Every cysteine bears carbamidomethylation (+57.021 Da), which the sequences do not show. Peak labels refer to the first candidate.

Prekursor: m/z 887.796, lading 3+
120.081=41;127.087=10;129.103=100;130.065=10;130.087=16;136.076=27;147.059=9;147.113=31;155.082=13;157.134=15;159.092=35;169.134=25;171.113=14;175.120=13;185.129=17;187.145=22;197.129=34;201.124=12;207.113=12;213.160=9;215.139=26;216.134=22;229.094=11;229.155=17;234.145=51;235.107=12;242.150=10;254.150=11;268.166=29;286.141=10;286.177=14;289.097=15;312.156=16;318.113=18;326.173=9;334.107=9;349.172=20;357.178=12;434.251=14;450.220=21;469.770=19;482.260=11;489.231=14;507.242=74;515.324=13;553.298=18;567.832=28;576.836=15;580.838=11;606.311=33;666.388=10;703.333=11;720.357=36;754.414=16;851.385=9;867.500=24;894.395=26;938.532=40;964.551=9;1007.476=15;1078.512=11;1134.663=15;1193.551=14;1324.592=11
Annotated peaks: -
Plausible peptides: unknown

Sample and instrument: Taxonomy: Treponema denticola ATCC 35405. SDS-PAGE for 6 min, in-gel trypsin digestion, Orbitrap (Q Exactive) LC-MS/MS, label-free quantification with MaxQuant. Peptides were produced with trypsin as the protease. The instrument in this experiment was Q Exactive; ions were fragmented by HCD.